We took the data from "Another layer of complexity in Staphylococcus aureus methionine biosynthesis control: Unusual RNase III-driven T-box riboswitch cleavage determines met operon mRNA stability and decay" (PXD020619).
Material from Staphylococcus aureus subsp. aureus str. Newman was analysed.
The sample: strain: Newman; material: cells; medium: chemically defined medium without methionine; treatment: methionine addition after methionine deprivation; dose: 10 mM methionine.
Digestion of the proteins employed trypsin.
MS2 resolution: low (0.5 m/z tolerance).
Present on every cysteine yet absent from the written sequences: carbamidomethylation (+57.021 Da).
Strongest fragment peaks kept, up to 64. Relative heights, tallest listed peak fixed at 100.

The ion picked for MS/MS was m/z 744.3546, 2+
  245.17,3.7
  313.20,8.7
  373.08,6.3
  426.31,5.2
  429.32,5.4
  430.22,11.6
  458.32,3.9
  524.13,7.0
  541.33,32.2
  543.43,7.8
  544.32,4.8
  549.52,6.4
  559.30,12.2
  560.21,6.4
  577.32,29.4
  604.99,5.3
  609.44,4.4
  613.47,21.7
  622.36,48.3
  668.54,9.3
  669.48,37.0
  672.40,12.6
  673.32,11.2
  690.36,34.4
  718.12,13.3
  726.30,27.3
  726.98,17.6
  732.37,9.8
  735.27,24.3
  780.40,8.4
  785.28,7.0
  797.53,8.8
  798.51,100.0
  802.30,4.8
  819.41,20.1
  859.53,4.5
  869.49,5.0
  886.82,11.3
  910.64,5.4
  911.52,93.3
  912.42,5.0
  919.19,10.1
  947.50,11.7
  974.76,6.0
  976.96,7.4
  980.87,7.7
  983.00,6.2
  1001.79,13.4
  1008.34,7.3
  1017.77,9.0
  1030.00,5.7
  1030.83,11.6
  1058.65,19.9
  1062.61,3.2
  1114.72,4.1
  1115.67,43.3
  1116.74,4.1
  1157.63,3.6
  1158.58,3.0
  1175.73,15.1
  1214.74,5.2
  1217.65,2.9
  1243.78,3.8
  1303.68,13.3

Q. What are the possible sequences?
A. DEQGFIEQDIQR[+10.0083]
Conf.: confident
Lower-ranked matches: none found

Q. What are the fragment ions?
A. b2 at 245.17 | y2 at 313.20 | b3 at 373.08 | y3 at 426.31 | b4 at 430.22 | y4 at 541.33 | b5-H2O at 559.30 | b5 at 577.32 | y10-H2O 2+ at 613.47 | y10 2+ at 622.36 | y5 at 669.48 | b6-H2O at 672.40 | b6 at 690.36 | parent-H2O 2+ at 735.27 | y6-H2O at 780.40 | y6 at 798.51 | b7 at 819.41 | y7 at 911.52 | y7 isotope at 912.42 | b8 at 947.50 | y8 at 1058.65 | b9 at 1062.61 | y9 at 1115.67 | y9 isotope at 1116.74 | b10-H2O at 1157.63 | b10 at 1175.73 | y10 at 1243.78 | b11 at 1303.68